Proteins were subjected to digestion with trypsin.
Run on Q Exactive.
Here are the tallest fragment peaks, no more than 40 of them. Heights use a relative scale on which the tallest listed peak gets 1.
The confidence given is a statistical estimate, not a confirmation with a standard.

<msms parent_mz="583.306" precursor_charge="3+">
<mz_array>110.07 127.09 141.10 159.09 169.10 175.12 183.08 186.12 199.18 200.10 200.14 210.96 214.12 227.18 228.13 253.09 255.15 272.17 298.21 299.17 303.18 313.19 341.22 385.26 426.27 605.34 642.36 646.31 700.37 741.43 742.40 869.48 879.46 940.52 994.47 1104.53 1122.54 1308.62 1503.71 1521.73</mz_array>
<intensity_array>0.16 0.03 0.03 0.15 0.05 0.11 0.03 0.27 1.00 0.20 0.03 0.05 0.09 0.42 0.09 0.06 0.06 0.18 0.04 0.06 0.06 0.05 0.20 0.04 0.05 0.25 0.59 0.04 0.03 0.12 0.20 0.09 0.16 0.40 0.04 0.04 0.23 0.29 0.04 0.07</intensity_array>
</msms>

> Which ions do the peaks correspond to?
175.12 y1 +R, 272.17 y2 +P, 385.26 y3 +I, 605.34 y5 +GY, 303.18 y5^2, 742.40 y6 +H, 879.46 y7 +H, 994.47 y8 +D, 1122.54 y10 +GA, 1308.62 y11 +W, 1521.73 y13 +NV, 227.18 b2 +LI, 341.22 b3 +N, 255.15 y2-NH3, 1104.53 y10-H2O, 646.31 y11-NH3^2, 1503.71 y13-H2O, 199.18 a2, 186.12 int(NV-CO), 200.14 int(IN-CO), 214.12 int(NV), 228.13 int(IN), 253.09 int(DH), 110.07 immonium H, 159.09 immonium W

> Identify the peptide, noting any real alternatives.
* LINVWGADHHGYIPR (confident)

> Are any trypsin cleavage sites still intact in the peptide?
None.

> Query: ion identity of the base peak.
Identity of m/z 199.18: a2 - the first 2 residues (LI), charge 1+, minus CO.